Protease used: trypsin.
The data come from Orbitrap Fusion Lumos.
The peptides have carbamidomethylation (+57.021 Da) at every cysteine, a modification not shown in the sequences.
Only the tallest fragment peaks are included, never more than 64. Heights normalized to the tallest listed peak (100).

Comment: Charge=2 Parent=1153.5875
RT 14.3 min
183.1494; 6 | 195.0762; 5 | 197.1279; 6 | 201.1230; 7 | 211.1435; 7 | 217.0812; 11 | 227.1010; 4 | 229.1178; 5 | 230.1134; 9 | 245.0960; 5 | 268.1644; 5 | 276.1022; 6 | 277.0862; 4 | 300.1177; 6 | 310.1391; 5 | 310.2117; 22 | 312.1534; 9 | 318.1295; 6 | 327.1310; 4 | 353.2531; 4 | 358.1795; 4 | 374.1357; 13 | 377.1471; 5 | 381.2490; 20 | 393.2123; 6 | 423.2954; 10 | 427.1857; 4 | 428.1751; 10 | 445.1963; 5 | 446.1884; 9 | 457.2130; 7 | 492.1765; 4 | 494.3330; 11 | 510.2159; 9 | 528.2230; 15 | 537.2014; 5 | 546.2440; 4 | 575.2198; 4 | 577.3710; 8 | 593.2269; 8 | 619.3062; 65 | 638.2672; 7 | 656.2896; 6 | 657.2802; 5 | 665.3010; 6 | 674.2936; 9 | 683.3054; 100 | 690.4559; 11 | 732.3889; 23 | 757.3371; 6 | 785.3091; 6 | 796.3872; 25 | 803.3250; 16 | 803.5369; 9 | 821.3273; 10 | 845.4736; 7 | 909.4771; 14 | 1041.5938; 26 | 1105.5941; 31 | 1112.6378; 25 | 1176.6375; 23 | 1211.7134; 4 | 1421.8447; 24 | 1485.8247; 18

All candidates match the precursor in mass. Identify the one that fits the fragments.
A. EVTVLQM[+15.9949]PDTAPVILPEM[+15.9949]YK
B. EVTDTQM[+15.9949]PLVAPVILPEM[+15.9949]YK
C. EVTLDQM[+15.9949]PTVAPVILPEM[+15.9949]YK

B; EVTDTQM[+15.9949]PLVAPVILPEM[+15.9949]YK.

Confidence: near certain
Annotation: internal PL-28 at 183.1494, internal PV at 197.1279, a2 at 201.1230, internal PL at 211.1435, internal TD at 217.0812, internal PE at 227.1010, b2 at 229.1178, internal TQ at 230.1134, internal M[+15.9949]P at 245.0960, internal VAP at 268.1644, internal QM[+15.9949] at 276.1022, internal EM[+15.9949] at 277.0862, internal TDT-18 at 300.1177, internal PLV at 310.2117, b3-18 at 312.1534, internal TDT at 318.1295, internal M[+15.9949]PL at 358.1795, internal PEM[+15.9949] at 374.1357, internal TQM[+15.9949] at 377.1471, internal PLVA at 381.2490, y3-64 at 393.2123, internal PVIL at 423.2954, b4-18 at 427.1857, b4 at 445.1963, internal TDTQ at 446.1884, y3 at 457.2130, internal DTQM[+15.9949] at 492.1765, b5-18 at 528.2230, internal PEM[+15.9949]Y at 537.2014, b5 at 546.2440, internal PLVAPV at 577.3710, y5-64 at 619.3062, b6-18 at 656.2896, b6-17 at 657.2802, y5-18 at 665.3010, b6 at 674.2936, y5 at 683.3054, y6-64 at 732.3889, b7-64 at 757.3371, y6 at 796.3872, b7-18 at 803.3250, b7 at 821.3273, y7-64 at 845.4736, y7 at 909.4771, y9-64 at 1041.5938, y9 at 1105.5941, y10-64 at 1112.6378, y10 at 1176.6375, y13-64 at 1421.8447, y13 at 1485.8247